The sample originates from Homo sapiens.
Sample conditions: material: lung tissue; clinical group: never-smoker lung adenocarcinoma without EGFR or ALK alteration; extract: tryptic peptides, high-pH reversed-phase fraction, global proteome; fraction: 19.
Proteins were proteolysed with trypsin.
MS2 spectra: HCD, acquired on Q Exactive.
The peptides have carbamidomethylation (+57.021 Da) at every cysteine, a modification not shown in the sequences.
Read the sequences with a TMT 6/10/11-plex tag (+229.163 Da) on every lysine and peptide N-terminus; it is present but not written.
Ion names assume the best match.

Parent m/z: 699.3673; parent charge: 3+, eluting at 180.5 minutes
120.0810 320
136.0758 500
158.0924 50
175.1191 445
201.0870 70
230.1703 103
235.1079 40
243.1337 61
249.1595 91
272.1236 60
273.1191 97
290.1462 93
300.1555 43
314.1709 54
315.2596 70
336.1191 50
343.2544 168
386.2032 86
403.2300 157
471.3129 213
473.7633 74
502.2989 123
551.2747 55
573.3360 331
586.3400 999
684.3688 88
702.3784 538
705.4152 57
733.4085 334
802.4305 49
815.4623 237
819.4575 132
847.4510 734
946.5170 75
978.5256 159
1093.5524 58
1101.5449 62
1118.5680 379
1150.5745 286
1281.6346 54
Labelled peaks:
586.3400  b3
847.4510  b5
702.3784  y6
136.0758  immonium Y
175.1191  y1
1118.5680  b8
733.4085  b4
573.3360  y5
120.0810  immonium F
1150.5745  y10
815.4623  y7
471.3129  b2
343.2544  b1
978.5256  y8
403.2300  y3
819.4575  a5
502.2989  y4
230.1703  intact tag
273.1191  y2-NH3
290.1462  y2
684.3688  y6-H2O
386.2032  y3-NH3
946.5170  b6
201.0870  EA internal
315.2596  a1
1101.5449  b8-NH3
243.1337  IE internal
272.1236  VGD internal
1093.5524  y9
705.4152  a4
314.1709  IEA internal
1281.6346  b9
158.0924  y1-NH3
336.1191  GDY internal
300.1555  EAV internal
Putative IDs:
* LQDFNVGDYIEAVLDR, probability 0.99
Mods: only the fixed ones
Calculated mass: 2095.0789 Da
Explained intensity: 96%
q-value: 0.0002
From protein: Glycogen phosphorylase, brain form (PYGB, P11216)
Observed mass: 2095.080 Da
Stretches of unproven order: none